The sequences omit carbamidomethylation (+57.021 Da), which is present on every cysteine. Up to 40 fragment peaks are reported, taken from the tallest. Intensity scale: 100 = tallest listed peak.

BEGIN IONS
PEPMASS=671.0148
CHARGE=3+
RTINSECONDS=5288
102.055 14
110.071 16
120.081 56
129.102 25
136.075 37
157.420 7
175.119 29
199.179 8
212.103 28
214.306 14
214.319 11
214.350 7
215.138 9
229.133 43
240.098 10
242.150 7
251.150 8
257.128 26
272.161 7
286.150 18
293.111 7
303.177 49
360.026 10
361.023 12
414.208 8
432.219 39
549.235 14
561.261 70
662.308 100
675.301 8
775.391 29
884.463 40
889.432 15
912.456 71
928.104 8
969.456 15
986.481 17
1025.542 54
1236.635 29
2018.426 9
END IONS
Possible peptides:
1. TSCSLILNTVQSFQKER 35%
Measured neutral mass: 2010.023 Da
Assigned peaks: b6 (662.308), imm. F (120.081), b7 (775.391), y10 (1236.635), y1 (175.119), y2-H2O (286.150), b8 (889.432), b5 (549.235), imm. E (102.055)

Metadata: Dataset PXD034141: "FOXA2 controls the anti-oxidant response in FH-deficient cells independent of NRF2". The biological source of the sample is Mus musculus. Cleavage enzyme: trypsin. Precursors were fragmented using HCD; instrument: Q Exactive HF.